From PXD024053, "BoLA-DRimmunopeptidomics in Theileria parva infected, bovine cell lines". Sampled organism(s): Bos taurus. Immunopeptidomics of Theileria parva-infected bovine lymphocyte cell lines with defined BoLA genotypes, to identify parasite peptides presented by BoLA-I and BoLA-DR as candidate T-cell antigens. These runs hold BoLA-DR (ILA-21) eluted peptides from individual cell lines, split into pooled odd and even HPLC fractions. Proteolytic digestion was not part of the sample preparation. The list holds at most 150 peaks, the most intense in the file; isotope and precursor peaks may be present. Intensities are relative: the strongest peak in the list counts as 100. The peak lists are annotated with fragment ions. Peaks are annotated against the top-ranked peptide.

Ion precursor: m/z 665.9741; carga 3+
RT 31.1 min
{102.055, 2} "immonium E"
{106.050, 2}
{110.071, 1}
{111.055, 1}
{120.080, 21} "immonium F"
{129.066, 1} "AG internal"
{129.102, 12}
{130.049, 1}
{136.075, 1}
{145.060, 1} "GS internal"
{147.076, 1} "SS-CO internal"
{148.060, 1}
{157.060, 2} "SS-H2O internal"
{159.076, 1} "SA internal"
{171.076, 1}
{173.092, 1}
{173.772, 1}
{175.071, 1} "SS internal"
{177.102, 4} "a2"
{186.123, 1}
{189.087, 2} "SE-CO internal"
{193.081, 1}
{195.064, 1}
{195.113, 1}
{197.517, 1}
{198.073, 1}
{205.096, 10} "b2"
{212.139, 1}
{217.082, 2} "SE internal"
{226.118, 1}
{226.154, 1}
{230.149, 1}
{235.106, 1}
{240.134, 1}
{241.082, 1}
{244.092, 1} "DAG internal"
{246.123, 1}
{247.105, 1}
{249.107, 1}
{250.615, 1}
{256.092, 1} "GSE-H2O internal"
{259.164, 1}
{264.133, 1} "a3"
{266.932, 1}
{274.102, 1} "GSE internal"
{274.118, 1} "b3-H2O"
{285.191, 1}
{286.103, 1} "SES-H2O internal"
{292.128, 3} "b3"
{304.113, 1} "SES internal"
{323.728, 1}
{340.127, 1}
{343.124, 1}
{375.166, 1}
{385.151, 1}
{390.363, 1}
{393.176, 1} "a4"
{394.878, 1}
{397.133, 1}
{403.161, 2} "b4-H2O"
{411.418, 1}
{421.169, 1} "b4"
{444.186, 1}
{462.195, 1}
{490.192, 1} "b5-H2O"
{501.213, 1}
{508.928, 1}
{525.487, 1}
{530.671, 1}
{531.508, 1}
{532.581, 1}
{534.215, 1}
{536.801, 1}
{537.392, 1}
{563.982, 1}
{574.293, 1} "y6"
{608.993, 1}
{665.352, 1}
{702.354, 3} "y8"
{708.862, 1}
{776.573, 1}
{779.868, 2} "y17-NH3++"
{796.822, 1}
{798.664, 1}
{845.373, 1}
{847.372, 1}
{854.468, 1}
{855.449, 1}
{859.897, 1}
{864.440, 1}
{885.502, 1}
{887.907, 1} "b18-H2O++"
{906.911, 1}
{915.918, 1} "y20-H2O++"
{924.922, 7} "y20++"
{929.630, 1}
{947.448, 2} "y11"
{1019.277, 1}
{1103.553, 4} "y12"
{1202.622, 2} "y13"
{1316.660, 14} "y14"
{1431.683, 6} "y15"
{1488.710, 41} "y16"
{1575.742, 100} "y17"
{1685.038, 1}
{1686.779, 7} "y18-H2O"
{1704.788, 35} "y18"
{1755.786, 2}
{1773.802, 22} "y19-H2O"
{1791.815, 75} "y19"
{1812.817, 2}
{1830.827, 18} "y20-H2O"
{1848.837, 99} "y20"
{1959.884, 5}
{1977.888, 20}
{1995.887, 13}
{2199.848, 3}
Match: FGSESGDNVRSSAGAVRDAGG
Estimated probability: 99%
Molecular formula: C79H126N28O33 | Error: -1.9 ppm | Intensity explained: 84% | Cleavages seen: 12 of 20 | Taxon: Bos taurus | Stretches of unproven order: S11-A13, G14-A15, V16-G21